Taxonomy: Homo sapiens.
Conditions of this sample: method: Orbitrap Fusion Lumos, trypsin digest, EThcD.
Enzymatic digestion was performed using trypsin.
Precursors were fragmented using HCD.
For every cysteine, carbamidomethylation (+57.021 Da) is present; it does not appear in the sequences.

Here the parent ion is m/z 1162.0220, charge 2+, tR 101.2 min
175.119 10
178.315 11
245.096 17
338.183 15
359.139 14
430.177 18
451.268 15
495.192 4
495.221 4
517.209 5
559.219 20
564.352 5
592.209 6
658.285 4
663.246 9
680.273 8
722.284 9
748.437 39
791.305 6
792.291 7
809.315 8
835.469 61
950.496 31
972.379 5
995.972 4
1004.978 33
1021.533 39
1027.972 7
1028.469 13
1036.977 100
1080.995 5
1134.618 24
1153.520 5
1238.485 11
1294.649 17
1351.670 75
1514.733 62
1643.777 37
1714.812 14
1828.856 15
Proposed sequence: YSPM[Oxidation]NAEYGCLADSPSLLYR - secure, 99%
Formula: C101H151N25O34S2
Theoretical neutral mass: 2322.0297 Da
Error: -0.1 ppm
Explained intensity: 94%
Bonds covered: 16 of 19
From protein: FRAS1-related extracellular matrix protein 2 (FREM2, Q5SZK8)
Protein's organism: Homo sapiens
Fragment annotation:
175.119	y1
245.096	internal PM[Oxidation]
338.183	y2
359.139	internal PM[Oxidation]N
430.177	internal PM[Oxidation]NA
451.268	y3
495.192	b4
559.219	internal PM[Oxidation]NAE
564.352	y4
592.209	b5-NH3
663.246	b6-NH3
680.273	b6
722.284	internal PM[Oxidation]NAEY
748.437	y6
791.305	b7-H2O
792.291	b7-NH3
809.315	b7
835.469	y7
950.496	y8
972.379	b8
1004.978	y18-CH4SO++
1021.533	y9
1027.972	y18-H2O++
1028.469	y18-NH3++
1036.977	y18++
1134.618	y10
1153.520	p-NH3++
1294.649	y11
1351.670	y12
1514.733	y13
1643.777	y14
1714.812	y15
1828.856	y16